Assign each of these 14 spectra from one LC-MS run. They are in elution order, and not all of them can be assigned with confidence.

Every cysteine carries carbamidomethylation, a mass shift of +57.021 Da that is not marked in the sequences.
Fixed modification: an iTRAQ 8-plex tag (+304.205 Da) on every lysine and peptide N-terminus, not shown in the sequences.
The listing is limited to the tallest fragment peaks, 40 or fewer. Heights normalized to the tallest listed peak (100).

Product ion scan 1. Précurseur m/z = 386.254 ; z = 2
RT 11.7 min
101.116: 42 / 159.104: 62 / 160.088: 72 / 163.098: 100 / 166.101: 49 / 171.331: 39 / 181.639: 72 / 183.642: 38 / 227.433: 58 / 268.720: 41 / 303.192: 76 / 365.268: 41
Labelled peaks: none
Proposed peptide: not identified

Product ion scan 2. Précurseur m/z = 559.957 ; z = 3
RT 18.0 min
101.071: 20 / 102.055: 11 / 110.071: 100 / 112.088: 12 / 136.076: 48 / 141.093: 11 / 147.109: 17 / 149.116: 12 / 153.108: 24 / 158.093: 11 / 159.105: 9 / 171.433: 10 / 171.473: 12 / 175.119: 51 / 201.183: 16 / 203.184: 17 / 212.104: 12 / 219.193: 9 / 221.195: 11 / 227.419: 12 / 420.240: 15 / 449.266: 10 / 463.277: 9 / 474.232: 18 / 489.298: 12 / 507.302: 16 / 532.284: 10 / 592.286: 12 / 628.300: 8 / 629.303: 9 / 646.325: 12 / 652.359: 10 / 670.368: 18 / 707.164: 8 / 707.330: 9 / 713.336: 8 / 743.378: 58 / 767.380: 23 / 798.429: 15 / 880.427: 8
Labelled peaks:
175.119 → y1
532.284 → y4
646.325 → y5
743.378 → y6
880.427 → y7
507.302 → b2
670.368 → b3
798.429 → b4
158.093 → y1-17
629.303 → y5-17
628.300 → y10-17^2
489.298 → b2-18
652.359 → b3-18
212.104 → internal PN
101.071 → immonium Q
110.071 → immonium H
112.088 → immonium R-17
136.076 → immonium Y
Proposed peptide: TTYQHPNTQQR [near certain]

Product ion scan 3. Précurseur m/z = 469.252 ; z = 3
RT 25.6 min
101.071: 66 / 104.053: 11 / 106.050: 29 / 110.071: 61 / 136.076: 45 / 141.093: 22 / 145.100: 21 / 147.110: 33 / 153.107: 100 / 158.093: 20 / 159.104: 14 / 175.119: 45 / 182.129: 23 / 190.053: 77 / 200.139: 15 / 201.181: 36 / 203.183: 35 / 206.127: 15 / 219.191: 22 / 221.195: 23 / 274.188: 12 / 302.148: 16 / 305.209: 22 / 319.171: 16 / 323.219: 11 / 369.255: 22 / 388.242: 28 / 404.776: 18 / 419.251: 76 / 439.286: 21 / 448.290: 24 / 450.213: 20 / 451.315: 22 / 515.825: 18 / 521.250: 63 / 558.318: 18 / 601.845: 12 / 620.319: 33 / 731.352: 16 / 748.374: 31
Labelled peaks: none
Proposed peptide: no reliable match

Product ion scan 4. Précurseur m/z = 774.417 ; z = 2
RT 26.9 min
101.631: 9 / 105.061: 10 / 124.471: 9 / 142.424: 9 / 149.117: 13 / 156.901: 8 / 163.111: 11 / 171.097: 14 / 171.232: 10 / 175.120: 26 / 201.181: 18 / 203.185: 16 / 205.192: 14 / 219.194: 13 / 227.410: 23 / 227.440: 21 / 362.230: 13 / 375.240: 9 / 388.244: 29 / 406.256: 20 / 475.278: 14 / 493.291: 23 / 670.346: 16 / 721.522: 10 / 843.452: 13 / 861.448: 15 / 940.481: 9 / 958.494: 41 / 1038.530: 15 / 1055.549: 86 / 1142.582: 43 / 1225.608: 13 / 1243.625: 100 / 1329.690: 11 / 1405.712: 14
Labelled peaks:
175.120 → y1
375.240 → y3
958.494 → y9
1055.549 → y10
1142.582 → y11
406.256 → b1
493.291 → b2
861.448 → b6
670.346 → y6-17
940.481 → y9-18
1038.530 → y10-17
475.278 → b2-18
843.452 → b6-18
Proposed peptide: TSPPSSPTNLSR [very likely]

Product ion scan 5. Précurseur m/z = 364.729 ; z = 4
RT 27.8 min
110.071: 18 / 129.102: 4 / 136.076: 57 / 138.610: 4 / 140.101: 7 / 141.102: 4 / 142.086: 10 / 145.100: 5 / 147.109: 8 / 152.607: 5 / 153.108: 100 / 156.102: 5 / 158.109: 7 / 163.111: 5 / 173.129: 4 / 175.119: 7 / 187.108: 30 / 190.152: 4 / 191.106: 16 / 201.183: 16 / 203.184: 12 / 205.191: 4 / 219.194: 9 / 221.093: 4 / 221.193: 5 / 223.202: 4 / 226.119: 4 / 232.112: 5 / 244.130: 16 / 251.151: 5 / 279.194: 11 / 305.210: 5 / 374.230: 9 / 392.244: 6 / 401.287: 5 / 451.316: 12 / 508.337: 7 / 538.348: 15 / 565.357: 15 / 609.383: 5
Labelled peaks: none
Proposed peptide: no reliable match

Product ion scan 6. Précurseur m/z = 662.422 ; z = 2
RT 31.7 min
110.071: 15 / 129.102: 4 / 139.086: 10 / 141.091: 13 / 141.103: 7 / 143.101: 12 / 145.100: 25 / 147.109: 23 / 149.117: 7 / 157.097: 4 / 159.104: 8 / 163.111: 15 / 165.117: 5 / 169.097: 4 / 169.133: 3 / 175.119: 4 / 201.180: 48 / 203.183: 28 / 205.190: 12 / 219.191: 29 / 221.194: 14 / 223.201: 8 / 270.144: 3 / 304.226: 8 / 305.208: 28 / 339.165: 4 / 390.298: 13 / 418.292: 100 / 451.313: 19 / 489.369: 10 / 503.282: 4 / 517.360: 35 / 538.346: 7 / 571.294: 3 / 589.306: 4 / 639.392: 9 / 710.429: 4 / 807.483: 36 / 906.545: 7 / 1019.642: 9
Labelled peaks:
451.313 → y1
538.346 → y2
639.392 → y3
710.429 → y4
807.483 → y5
906.545 → y6
418.292 → b1
517.360 → b2
390.298 → a1
489.369 → a2
270.144 → internal PAT
305.208 → tag ion
Proposed peptide: LVPATSK [very likely]

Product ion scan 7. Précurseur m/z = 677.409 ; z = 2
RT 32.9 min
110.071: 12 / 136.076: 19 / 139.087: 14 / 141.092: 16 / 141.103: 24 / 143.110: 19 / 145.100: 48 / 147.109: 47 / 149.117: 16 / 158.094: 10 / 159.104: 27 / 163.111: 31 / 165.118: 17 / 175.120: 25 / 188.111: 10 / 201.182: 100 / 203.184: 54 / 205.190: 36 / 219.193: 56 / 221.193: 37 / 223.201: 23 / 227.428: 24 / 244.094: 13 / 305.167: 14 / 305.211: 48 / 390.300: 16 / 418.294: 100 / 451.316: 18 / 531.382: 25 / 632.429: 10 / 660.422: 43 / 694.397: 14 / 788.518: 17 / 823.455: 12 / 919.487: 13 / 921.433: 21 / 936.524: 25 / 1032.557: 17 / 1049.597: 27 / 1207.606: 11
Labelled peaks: none
Proposed peptide: none found

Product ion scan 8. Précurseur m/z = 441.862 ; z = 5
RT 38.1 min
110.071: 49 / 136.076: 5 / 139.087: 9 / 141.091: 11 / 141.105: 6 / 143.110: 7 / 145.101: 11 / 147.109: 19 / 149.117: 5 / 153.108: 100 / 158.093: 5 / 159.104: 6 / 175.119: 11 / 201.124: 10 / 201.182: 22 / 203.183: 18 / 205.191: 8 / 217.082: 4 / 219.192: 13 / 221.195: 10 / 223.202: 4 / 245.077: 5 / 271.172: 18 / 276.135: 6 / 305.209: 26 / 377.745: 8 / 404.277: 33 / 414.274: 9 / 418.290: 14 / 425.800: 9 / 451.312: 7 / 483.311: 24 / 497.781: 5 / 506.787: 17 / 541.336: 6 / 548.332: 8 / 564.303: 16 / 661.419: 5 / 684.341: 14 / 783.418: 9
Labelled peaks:
175.119 → y1
377.745 → y3^2
506.787 → y5^2
564.303 → y6^2
418.290 → b1
425.800 → b2^2
483.311 → b3^2
158.093 → y1-17
497.781 → y5-18^2
305.209 → tag ion
Proposed peptide: LKDIDEEFKR [likely]

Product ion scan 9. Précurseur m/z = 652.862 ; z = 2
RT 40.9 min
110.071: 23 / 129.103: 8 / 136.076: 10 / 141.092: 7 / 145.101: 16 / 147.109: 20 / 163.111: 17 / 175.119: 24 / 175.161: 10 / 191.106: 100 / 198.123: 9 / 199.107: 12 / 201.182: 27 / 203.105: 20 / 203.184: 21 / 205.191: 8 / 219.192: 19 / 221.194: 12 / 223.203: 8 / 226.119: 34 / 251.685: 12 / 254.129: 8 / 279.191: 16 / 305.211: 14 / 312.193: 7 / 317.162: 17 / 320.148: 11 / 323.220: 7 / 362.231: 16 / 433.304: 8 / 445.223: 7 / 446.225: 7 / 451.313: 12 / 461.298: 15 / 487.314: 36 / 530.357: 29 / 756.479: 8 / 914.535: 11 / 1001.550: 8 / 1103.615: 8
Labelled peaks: none
Proposed peptide: none found

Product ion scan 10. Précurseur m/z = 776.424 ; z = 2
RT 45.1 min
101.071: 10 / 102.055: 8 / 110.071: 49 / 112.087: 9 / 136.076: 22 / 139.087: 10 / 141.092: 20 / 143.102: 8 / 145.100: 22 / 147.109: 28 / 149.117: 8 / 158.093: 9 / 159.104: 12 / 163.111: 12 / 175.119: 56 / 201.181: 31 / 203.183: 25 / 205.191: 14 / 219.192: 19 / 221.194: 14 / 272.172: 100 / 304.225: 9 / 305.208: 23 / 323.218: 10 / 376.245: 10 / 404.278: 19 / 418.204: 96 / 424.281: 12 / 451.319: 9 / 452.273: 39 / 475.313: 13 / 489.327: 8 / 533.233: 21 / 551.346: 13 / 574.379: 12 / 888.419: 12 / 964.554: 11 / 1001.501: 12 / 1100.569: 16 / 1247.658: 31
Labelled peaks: none
Proposed peptide: unidentified

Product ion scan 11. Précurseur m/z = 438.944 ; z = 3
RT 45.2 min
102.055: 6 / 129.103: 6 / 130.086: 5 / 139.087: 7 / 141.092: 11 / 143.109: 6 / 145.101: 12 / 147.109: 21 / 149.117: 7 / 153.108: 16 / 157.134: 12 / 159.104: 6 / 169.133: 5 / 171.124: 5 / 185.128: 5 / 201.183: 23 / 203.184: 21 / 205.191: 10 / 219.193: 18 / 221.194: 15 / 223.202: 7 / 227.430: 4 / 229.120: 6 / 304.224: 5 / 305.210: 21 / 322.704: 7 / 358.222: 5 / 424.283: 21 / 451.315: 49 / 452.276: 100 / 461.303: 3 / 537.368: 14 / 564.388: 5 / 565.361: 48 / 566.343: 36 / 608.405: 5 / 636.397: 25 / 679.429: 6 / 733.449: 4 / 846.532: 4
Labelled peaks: none
Proposed peptide: unknown

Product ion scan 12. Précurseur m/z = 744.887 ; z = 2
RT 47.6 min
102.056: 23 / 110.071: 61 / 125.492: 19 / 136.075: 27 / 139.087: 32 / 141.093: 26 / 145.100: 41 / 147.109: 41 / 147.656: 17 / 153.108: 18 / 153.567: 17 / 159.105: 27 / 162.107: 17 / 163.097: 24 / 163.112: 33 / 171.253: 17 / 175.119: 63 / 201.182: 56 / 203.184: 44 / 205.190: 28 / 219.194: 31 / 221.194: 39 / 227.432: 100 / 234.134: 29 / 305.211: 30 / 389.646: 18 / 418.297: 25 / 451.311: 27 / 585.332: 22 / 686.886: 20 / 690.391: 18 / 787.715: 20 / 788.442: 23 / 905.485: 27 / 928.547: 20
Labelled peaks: none
Proposed peptide: none found

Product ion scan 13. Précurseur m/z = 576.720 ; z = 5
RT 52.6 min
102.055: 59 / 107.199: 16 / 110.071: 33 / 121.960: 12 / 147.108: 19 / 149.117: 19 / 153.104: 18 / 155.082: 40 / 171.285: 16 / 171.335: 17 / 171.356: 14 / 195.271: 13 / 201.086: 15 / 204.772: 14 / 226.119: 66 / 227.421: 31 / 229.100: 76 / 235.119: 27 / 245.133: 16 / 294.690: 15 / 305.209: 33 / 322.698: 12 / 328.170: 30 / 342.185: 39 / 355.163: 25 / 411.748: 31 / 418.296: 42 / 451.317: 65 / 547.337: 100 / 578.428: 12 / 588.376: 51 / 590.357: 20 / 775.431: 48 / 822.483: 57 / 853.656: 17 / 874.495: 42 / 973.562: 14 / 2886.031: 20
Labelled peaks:
451.317 → y1
588.376 → y2
294.690 → y2^2
822.483 → y4
411.748 → y4^2
590.357 → y7^2
418.296 → b1
547.337 → b2
775.431 → b4
874.495 → b5
973.562 → b6
155.082 → internal PG
201.086 → internal AE
226.119 → internal PGA
229.100 → internal PM
235.119 → internal PH
245.133 → internal ML
328.170 → internal PMV
342.185 → internal PML
355.163 → internal PGAE
102.055 → immonium E
110.071 → immonium H
305.209 → tag ion
Proposed peptide: IEPMVVPGAEFEPMLIPHHK [very likely]

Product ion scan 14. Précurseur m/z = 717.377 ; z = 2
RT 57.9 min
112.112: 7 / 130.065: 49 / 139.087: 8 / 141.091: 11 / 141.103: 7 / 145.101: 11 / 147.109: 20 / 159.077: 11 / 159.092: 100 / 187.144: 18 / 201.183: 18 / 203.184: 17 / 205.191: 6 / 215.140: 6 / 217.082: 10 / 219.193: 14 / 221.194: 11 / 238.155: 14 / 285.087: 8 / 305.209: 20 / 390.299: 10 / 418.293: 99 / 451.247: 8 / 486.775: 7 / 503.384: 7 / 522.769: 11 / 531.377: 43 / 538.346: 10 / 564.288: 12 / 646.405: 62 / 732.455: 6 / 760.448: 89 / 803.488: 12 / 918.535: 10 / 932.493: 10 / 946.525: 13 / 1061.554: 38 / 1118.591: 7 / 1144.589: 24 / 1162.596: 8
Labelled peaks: none
Proposed peptide: no reliable match

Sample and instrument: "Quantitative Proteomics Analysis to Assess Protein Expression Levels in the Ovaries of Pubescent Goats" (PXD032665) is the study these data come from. Organism: Capra hircus. Conditions of this sample: strain: Anhui white goat; material: ovary; itraq mix: prepubertal and pubertal ovaries. Enzyme: trypsin. Data were collected on Q Exactive HF.